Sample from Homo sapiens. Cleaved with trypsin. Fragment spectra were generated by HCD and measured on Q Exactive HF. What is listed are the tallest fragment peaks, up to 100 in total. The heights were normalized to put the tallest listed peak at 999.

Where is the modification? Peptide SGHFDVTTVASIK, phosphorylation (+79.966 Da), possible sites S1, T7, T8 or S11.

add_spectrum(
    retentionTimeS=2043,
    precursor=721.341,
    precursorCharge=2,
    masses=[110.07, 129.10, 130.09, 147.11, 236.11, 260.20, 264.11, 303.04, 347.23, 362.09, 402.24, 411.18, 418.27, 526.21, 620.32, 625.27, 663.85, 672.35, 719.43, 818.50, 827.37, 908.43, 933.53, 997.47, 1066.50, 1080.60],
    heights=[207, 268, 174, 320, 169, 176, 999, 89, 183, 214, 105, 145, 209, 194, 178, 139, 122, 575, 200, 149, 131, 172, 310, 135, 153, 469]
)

Position of the modification: S1. Written out: S(ph)GHFDVTTVASIK. S1 fits b3 at 362.09, y9 at 933.53 and y10 at 1080.60; the alternative, T7, fails to. A modification at S1 accounts for b3 at 362.09, y9 at 933.53 and y10 at 1080.60, whereas one at T8 does not. b3 at 362.09, y9 at 933.53 and y10 at 1080.60 can be matched with the modification on S1, but not with it on S11.

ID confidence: near certain
Peak identities: H immonium at 110.07; y1-H2O at 129.10; y1-NH3 at 130.09; y1 at 147.11; y2 at 260.20; b3-H3PO4 at 264.11; y3 at 347.23; b3 at 362.09; b4-H3PO4 at 411.18; y4 at 418.27; b5-H3PO4 at 526.21; b6-H3PO4 at 625.27; parent-H3PO4²⁺ at 672.35; y7 at 719.43; y8 at 818.50; b8-H3PO4 at 827.37; y9 at 933.53; b10-H3PO4 at 997.47; y10 at 1080.60